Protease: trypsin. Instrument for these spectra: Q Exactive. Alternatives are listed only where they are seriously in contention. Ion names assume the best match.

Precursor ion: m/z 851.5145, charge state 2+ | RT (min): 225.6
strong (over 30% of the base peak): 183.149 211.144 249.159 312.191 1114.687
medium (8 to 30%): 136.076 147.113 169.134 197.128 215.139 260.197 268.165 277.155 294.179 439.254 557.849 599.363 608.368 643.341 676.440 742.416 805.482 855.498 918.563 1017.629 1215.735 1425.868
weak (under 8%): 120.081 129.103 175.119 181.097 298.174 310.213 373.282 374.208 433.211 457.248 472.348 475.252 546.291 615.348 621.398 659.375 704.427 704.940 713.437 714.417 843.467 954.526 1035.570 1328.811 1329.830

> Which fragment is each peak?
y1 +K = 147.113, y2 +L = 260.197, y3 +I = 373.282, y4 +V = 472.348, y6 +GF = 676.440, y7 +E = 805.482, y8 +L = 918.563, y11 +SPI = 1215.735, y11++ = 608.368, y12 +L = 1328.811, y13 +P = 1425.868, y13++ = 713.437, b2 +YI = 277.155, b3 +P = 374.208, y1-H2O = 129.103, y11-H2O++ = 599.363, y13-H2O++ = 704.427, a2 = 249.159, internal PLS = 298.174, internal EGFV = 433.211, internal PLSPIL = 621.398, F immonium = 120.081, Y immonium = 136.076

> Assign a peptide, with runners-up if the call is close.
YIPLSPILEGFVILK
Chance of being right: 99%
Lower-ranked matches: none

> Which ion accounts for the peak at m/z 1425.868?
m/z 1425.868 is due to y13, that is, the last 13 residues (PLSPILEGFVILK), charge 1+.

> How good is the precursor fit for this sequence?
Against the calculated m/z of 851.5131, the error is +1.6 ppm.